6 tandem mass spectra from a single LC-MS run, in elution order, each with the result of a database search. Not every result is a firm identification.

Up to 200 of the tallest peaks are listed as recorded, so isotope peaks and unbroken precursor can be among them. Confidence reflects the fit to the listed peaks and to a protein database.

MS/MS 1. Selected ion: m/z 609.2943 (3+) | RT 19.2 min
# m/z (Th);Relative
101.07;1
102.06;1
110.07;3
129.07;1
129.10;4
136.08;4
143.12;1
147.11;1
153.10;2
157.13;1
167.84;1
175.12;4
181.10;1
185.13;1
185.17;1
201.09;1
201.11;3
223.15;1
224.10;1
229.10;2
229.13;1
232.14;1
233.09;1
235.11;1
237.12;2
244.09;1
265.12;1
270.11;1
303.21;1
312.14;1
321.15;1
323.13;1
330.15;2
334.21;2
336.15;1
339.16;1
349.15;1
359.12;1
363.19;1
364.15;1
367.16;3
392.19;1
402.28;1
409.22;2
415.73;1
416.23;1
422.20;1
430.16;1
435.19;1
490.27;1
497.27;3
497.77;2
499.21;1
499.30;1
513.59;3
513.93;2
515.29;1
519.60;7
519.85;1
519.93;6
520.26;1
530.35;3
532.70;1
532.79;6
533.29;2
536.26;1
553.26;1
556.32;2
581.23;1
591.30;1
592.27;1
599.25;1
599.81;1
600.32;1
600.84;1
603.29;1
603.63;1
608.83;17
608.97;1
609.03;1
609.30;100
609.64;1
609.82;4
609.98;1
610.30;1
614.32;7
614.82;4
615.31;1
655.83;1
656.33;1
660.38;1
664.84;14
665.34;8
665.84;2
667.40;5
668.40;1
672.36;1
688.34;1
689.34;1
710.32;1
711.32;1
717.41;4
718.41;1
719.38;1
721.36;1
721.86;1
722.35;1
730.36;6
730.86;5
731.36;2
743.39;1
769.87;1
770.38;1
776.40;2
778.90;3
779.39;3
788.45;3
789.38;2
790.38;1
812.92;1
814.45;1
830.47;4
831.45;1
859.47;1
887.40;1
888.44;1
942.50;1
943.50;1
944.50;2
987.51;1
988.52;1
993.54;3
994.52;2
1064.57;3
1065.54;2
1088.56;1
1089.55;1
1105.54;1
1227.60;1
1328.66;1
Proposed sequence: [Glu->pyro-Glu]-EGTPMTYAYYHQVKR - fair, 75%
Assigned peaks:
101.07,Q immonium
102.06,E immonium
110.07,H immonium
136.08,Y immonium
175.12,y1
201.11,internal PM-CO
229.10,internal PM
233.09,internal MT
237.12,internal TY-CO
265.12,internal TY
270.11,b3
303.21,y2
312.14,internal TPM-H2O
330.15,internal TPM
334.21,y5++
349.15,b4-H2O
367.16,b4
402.28,y3
415.73,y6++
416.23,y6++ iso1
497.27,y7++
519.60,y12+++
519.93,y12+++ iso1
530.35,y4
532.79,y8++
533.29,y8++ iso1
581.23,b6-H2O
599.25,b6
603.29,prec-H2O+++
603.63,prec-NH3+++
609.30,prec+++
614.32,y9++
614.82,y9++ iso1
655.83,y10-H2O++
656.33,y10-NH3++
664.84,y10++
665.34,y10++ iso1
667.40,y5
721.36,y11-H2O++
721.86,y11-H2O++ iso1
730.36,y11++
730.86,y11++ iso1
770.38,y12-NH3++
778.90,y12++
779.39,y12++ iso1
830.47,y6
993.54,y7
1064.57,y8
1328.66,y10

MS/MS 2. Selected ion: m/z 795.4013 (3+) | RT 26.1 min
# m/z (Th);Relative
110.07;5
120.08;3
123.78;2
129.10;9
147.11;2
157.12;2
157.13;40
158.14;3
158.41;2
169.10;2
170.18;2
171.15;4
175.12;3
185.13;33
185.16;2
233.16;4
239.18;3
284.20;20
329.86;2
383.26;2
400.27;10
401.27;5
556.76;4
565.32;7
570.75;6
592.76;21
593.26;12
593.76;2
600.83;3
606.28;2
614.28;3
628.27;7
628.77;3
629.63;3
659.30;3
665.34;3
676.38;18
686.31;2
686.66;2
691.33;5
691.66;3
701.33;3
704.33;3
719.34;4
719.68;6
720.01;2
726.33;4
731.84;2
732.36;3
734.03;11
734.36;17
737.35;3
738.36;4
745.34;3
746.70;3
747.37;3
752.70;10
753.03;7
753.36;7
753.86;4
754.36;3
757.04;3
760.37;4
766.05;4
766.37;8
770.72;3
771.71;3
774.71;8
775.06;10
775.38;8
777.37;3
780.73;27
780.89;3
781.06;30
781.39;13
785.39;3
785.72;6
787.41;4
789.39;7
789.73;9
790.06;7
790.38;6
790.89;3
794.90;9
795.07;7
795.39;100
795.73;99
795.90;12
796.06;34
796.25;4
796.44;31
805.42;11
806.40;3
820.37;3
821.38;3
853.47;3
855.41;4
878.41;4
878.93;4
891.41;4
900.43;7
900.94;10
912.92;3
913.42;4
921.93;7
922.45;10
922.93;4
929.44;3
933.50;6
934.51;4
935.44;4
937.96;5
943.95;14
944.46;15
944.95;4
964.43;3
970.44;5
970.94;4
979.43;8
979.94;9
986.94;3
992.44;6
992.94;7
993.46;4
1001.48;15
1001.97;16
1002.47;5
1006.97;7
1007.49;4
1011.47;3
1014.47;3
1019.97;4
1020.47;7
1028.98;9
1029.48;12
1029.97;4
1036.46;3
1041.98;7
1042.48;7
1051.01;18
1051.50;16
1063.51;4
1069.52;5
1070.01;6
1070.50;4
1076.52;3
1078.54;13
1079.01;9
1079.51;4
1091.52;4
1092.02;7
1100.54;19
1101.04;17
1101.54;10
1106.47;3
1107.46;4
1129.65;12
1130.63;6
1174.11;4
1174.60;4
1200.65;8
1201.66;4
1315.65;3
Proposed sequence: AIVVDSPTTFDAPVKEPERFK and a calcium ion in place of two protons (+37.947 Da), position not fixed by the fragments - good, 90%
Assigned peaks:
120.08,F immonium
129.10,y1-H2O
147.11,y1
157.13,a2
158.14,a2 iso1
185.13,b2
284.20,b3
383.26,b4
565.32,y9++
600.83,y10++
676.38,y5
734.03,y19+++
734.36,y19+++ iso1
787.41,y6-H2O
789.39,prec-H2O+++
789.73,prec-NH3+++
790.38,b15++
805.42,y6
900.43,y15++
933.50,y7
934.51,y7 iso1
935.44,y16-NH3++
943.95,y16++
944.46,y16++ iso1
1001.48,y17++
1041.98,y18-H2O++
1042.48,y18-H2O++ iso1
1051.01,y18++
1091.52,y19-H2O++
1092.02,y19-NH3++
1100.54,y19++
1101.04,y19++ iso1
1101.54,y19++ iso2
1129.65,y9
1200.65,y10
1201.66,y10 iso1

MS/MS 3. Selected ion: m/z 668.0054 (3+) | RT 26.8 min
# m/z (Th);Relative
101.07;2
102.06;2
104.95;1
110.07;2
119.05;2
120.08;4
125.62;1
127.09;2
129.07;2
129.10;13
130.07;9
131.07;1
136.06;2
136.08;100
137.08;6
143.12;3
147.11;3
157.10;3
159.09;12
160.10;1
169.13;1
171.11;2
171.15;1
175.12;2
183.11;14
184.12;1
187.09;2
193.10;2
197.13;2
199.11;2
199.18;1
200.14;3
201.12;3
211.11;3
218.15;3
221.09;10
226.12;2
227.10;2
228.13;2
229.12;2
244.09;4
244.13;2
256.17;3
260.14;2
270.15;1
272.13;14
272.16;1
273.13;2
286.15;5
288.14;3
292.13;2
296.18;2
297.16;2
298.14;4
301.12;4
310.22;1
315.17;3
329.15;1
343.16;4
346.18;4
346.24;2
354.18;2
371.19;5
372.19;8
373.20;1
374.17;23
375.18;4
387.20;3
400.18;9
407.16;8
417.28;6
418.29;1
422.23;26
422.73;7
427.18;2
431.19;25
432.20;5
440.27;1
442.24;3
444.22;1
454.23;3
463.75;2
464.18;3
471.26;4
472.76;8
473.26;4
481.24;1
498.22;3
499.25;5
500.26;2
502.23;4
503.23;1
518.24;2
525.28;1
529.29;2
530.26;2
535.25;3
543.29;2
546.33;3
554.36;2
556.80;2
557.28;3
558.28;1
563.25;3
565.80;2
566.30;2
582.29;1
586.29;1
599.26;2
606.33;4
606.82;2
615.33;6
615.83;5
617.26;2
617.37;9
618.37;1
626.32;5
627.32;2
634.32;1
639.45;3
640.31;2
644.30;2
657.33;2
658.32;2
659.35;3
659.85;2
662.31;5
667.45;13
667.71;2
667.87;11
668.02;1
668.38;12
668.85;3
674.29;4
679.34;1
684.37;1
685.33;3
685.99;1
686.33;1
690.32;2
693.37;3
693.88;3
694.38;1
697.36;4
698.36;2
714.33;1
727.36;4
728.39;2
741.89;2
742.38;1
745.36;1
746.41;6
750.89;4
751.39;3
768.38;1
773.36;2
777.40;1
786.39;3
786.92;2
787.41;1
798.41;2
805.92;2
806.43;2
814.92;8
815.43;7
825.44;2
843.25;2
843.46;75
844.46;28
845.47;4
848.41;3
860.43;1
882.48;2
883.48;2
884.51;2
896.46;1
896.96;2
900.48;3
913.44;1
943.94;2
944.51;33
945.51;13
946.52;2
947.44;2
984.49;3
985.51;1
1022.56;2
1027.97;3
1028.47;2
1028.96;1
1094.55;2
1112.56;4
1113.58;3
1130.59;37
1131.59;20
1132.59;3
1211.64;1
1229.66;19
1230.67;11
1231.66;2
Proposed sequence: [Glu->pyro-Glu]-EVYGADGVVWTPEAEAKAK - fair, 75%
Assigned peaks:
101.07,internal GA-CO
102.06,E immonium
129.07,internal GA
129.10,y1-H2O
136.08,Y immonium
137.08,Y immonium iso1
147.11,y1
157.10,internal GV
159.09,W immonium
160.10,W immonium iso1
171.11,internal TP-CO
183.11,a2
184.12,a2 iso1
193.10,b2-H2O
199.11,internal TP
200.14,y2-H2O
201.12,y2-NH3
211.11,b2
218.15,y2
221.09,internal YG
227.10,internal PE
244.09,internal GAD
256.17,internal GVV
260.14,internal WT-CO
272.13,internal DGV
273.13,internal DGV iso1
286.15,internal VW
288.14,internal WT
292.13,internal YGA
298.14,internal PEA
301.12,internal GADG
343.16,internal ADGV
346.18,a3
346.24,y3
371.19,internal DGVV
374.17,b3
375.18,b3 iso1
387.20,internal VWT
407.16,internal YGAD
417.28,y4
418.29,y4 iso1
422.23,y8++
422.73,y8++ iso1
427.18,internal PEAE
431.19,b4
432.20,b4 iso1
463.75,y9-H2O++
472.76,y9++
473.26,y9++ iso1
498.22,internal PEAEA
502.23,b5
503.23,b5 iso1
546.33,y5
556.80,y10-H2O++
557.28,y10-NH3++
565.80,y10++
566.30,y10++ iso1
606.33,y11-H2O++
606.82,y11-H2O++ iso1
615.33,y11++
615.83,y11++ iso1
617.26,b6
617.37,y6
618.37,y6 iso1
626.32,internal PEAEAK
627.32,internal PEAEAK iso1
674.29,b7
684.37,y13-H2O++
693.37,y13++
693.88,y13++ iso1
694.38,y13++ iso2
728.39,y7-H2O
741.89,y14-H2O++
742.38,y14-NH3++
745.36,a8
746.41,y7
750.89,y14++
751.39,y14++ iso1
773.36,b8
777.40,y15-H2O++
805.92,y16-H2O++
806.43,y16-H2O++ iso1
814.92,y16++
815.43,y16++ iso1
825.44,y8-H2O
843.46,y8
844.46,y8 iso1
845.47,y8 iso2
896.46,y17++
896.96,y17++ iso1
944.51,y9
945.51,y9 iso1
946.52,y9 iso2
1130.59,y10
1131.59,y10 iso1
1132.59,y10 iso2
1211.64,y11-H2O
1229.66,y11
1230.67,y11 iso1
1231.66,y11 iso2

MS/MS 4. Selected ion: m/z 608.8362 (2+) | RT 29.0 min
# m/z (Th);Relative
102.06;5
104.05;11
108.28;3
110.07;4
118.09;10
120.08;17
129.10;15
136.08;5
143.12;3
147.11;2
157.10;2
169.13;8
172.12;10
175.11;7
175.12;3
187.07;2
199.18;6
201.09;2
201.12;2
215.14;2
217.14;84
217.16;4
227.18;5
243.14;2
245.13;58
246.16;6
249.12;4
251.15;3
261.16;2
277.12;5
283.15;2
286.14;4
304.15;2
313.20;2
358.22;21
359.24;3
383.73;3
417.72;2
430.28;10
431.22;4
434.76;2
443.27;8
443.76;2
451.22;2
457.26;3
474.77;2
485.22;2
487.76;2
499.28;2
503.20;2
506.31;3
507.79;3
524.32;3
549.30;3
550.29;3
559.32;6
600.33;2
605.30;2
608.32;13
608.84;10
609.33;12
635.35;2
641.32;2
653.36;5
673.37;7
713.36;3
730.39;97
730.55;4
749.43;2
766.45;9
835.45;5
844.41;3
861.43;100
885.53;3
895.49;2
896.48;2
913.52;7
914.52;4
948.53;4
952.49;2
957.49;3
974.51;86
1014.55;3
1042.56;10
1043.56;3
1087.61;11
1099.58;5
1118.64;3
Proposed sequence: KGD[Dehydrated]KIELFEGV - speculative, 35%
Assigned peaks:
102.06,E immonium
118.09,y1
120.08,F immonium
157.10,y2-H2O
175.11,y2
286.14,y3-H2O
304.15,y3
383.73,b7++
451.22,y4
457.26,b8++
506.31,b5-H2O
524.32,b5
550.29,b10++
600.33,prec-NH3++
608.84,prec++
609.33,prec++ iso1
635.35,b6-H2O
653.36,b6
749.43,b7-NH3
766.45,b7
885.53,a8
895.49,b8-H2O
896.48,b8-NH3
913.52,b8
914.52,b8 iso1
1042.56,b9
1043.56,b9 iso1
1099.58,b10

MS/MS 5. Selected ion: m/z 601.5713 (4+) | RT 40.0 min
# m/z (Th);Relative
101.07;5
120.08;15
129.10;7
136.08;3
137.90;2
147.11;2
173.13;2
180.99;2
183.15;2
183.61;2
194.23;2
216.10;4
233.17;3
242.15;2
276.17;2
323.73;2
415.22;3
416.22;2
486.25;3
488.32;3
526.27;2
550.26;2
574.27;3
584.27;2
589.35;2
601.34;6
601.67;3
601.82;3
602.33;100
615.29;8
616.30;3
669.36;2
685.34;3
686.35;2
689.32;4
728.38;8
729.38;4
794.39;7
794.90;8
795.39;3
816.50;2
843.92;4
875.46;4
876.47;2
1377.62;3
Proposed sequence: LSQLFKVPLNSD[Dehydrated]GFFLEAHMK - speculative, 20% or LSQLFKVPLNS[Dehydrated]DGFFLEAHMK - speculative, 20%
Assigned peaks (best match):
101.07,Q immonium
120.08,F immonium
129.10,y1-H2O
147.11,y1
173.13,a2
216.10,internal SQ
242.15,internal QL
276.17,internal FK
415.22,y3
486.25,y4
488.32,internal LFKV
615.29,y5
616.30,y5 iso1
689.32,y12++
728.38,y6
729.38,y6 iso1
794.39,y14++
794.90,y14++ iso1
795.39,y14++ iso2
816.50,b7
843.92,y15++
875.46,y7
876.47,y7 iso1
1377.62,y12

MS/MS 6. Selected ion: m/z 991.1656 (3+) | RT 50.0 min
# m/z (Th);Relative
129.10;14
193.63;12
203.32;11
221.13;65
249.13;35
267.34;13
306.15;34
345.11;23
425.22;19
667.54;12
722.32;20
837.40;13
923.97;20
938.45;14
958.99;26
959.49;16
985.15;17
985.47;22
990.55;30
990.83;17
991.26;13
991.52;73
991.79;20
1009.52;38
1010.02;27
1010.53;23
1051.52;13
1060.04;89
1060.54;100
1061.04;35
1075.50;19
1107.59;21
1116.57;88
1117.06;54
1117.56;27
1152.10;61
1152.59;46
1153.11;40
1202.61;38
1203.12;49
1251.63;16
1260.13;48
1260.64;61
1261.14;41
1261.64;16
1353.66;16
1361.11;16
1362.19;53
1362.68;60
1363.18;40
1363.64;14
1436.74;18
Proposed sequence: TFGFDTALTTATEALDKLHTTAESHHR - good, 90%
Modifications: none; Stretches of unproven order: T1-F2, A11-L18, T21-R27
Assigned peaks:
221.13,a2
249.13,b2
306.15,b3
722.32,b7-H2O
837.40,y7
938.45,y8
958.99,y17++
959.49,y17++ iso1
985.15,prec-H2O+++
985.47,prec-H2O+++ iso1
1009.52,y18++
1010.02,y18++ iso1
1051.52,y19-NH3++
1060.04,y19++
1060.54,y19++ iso1
1061.04,y19++ iso2
1075.50,y9
1107.59,y20-H2O++
1116.57,y20++
1117.06,y20++ iso1
1117.56,y20++ iso2
1152.10,y21++
1152.59,y21++ iso1
1202.61,y22++
1203.12,y22++ iso1
1251.63,y23-NH3++
1260.13,y23++
1260.64,y23++ iso1
1261.14,y23++ iso2
1261.64,y23++ iso3
1353.66,y25-NH3++
1362.19,y25++
1362.68,y25++ iso1
1363.18,y25++ iso2

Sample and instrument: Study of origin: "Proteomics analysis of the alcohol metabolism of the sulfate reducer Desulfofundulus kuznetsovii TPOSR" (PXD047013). Sampled organism(s): Desulfofundulus sp. TPOSR. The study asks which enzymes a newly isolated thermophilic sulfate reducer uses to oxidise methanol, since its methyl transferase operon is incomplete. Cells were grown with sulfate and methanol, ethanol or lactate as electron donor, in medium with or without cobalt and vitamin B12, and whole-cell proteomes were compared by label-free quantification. Experimental condition: strain: TPOSR (DSM 110707); genome: GCF_011393055.1; material: cells; treatment: lactate (20 mM) as electron donor; time: mid-exponential phase. The sample was digested using trypsin. Acquired on Orbitrap Exploris 480 with HCD.